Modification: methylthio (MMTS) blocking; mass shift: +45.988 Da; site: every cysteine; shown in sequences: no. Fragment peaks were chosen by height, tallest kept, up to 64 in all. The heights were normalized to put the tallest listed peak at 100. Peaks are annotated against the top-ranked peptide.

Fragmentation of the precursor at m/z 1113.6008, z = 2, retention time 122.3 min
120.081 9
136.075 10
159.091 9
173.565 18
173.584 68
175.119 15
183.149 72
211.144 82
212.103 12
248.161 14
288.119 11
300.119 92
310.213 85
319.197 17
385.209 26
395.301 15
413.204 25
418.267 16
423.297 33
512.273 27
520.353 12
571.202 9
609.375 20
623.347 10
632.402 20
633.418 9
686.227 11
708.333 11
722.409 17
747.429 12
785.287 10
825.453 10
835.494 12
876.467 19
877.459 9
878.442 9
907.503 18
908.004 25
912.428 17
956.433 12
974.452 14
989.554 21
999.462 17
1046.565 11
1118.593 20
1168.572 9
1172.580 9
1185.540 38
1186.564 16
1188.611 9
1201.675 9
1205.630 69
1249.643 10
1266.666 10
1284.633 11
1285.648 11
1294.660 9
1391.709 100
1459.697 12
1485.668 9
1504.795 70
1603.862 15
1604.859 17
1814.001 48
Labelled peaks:
y2+ 248.161
y3+ 319.197
y4+ 418.267
y6+ 632.402
y7+ 747.429
y8+ 876.467
y9+ 989.554
y10+ 1118.593
y11+ 1205.630
y12+ 1391.709
y13+ 1504.795
y14+ 1603.862
y16+ 1814.001
y16++ 907.503
b3+ 300.119
b4+ 413.204
b6+ 623.347
b7+ 722.409
b8+ 835.494
y11-NH3+ 1188.611
a4+ 385.209
internal-PI-CO 183.149
internal-PI 211.144
internal-PLV 310.213
internal-IPLV 423.297
internal-PIPLV 520.353
internal-PLVIW 609.375
W immonium 159.091
y16++ isotope 908.004
y14+ isotope 1604.859
Peptide candidates:
- SDPIPLVIWSEIEDTIVATK (confidence 99%)
Modifications: none
Theoretical neutral mass: 2225.1831 Da
Precursor mass error: +1.8 ppm
Intensity explained: 67%
Cleavages seen: 14 of 19
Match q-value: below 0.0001
Protein match: Uncharacterized protein (A0ABJ3HPG1)
Location: 33-52
Taxon: Mus musculus
Observed mass: 2225.187 Da

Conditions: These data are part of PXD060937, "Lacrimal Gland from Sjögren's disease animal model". The sample analysed here came from Mus musculus. The sample: material: lacrimal gland; strain: BALB/c; health: healthy control; time: 38 weeks of age; extract: urea lysate, S-Trap tryptic digest. The protease here was trypsin. The peptide ions were fragmented by HCD; the mass spectrometer was Orbitrap Fusion ETD.